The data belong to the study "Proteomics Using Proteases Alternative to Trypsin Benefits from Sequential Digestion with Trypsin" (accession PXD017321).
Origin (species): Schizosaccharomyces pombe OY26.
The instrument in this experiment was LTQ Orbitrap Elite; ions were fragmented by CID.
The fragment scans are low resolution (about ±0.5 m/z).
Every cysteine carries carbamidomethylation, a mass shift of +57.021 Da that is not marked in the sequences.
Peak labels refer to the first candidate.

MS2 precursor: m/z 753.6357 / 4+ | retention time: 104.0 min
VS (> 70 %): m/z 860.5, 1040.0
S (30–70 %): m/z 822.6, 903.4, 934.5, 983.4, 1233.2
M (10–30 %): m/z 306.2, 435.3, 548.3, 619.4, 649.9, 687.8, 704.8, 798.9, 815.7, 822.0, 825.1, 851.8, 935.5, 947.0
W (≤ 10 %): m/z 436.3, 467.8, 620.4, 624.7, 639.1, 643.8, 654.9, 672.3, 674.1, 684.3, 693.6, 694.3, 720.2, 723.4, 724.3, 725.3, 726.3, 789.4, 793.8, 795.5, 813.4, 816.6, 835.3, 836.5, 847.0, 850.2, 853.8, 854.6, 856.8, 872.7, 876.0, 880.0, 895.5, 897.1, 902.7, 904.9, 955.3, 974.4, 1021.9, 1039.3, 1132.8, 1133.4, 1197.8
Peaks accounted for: 306.2 -> y2 | 435.3 -> y3 | 436.3 -> y3 isotope | 467.8 -> y7^2 | 548.3 -> y4 | 619.4 -> y5 | 620.4 -> y5 isotope | 654.9 -> b12^2 | 813.4 -> b8-18 | 822.6 -> b24^3 | 825.1 -> b16^2 | 860.5 -> b17^2 | 934.5 -> y7 | 935.5 -> y7 isotope | 983.4 -> b20^2 | 1040.0 -> b21^2 | 1132.8 -> b22^2
Ranked matches:
* DLTTETGIHRAIVPSGASTGIWEALEMR | very likely, 90%
Modified residues: none
Monoisotopic mass: 3010.5182 Da
Precursor mass error: -1.5 ppm
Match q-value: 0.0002
Source protein: Enolase 1-1 (eno101, P40370)
Protein positions: 23-50
Measured neutral mass: 3010.514 Da
Order not shown by the fragments: D1-I12, V13-G16, S18-G20, M27-R28